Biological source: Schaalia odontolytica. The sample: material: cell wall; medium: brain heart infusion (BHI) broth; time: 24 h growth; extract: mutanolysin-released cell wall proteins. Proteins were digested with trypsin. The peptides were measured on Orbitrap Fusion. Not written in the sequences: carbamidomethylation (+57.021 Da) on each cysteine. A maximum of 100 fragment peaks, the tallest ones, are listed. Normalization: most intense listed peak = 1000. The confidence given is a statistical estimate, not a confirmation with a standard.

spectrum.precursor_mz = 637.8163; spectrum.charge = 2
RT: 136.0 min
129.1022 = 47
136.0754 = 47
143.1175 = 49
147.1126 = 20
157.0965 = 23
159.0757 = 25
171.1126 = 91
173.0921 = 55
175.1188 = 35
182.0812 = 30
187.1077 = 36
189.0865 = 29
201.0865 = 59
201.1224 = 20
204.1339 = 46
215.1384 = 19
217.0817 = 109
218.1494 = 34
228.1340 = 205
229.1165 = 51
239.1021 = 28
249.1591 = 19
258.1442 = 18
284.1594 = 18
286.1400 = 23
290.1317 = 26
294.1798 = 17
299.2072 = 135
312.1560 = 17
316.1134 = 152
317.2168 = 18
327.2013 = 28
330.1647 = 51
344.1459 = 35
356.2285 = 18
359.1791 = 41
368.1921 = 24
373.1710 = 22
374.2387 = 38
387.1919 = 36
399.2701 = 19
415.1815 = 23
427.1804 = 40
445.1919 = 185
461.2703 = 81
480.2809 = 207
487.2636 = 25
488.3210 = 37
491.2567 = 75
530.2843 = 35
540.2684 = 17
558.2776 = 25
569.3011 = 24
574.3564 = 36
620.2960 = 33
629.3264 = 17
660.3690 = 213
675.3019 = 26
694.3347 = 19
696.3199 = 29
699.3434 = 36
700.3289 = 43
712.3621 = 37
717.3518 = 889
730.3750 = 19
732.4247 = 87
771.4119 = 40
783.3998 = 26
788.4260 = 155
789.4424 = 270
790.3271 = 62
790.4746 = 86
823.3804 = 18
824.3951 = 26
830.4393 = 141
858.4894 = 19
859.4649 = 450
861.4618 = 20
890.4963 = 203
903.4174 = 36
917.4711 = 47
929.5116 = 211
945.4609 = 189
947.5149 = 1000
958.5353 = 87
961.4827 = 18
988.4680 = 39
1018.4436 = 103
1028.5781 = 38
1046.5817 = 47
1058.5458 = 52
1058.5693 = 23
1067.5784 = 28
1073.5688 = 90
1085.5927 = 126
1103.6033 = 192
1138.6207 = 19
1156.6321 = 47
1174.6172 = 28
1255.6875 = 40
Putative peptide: TDLDIPEGTTGR (prob. 99%)
Modified residues: none
Precursor mass error: +2.4 ppm
Matched intensity: 26%
Cleavages seen: 7 of 11
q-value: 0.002
Cleavage: one end was not made by the enzyme
Order not shown by the fragments: T1-D2, G8-G11
Peak annotations: y1 at 175.1188, a2 at 189.0865, b2 at 217.0817, b3-H2O at 312.1560, b3 at 330.1647, int. DLD at 344.1459, y7²⁺ at 359.1791, b4-H2O at 427.1804, b4 at 445.1919, y5 at 491.2567, a5 at 530.2843, b5-H2O at 540.2684, b5 at 558.2776, y6 at 620.2960, y7-H2O at 699.3434, y7-NH3 at 700.3289, y7 at 717.3518, b8-H2O at 823.3804, y8 at 830.4393, y9 at 945.4609, y10 at 1058.5458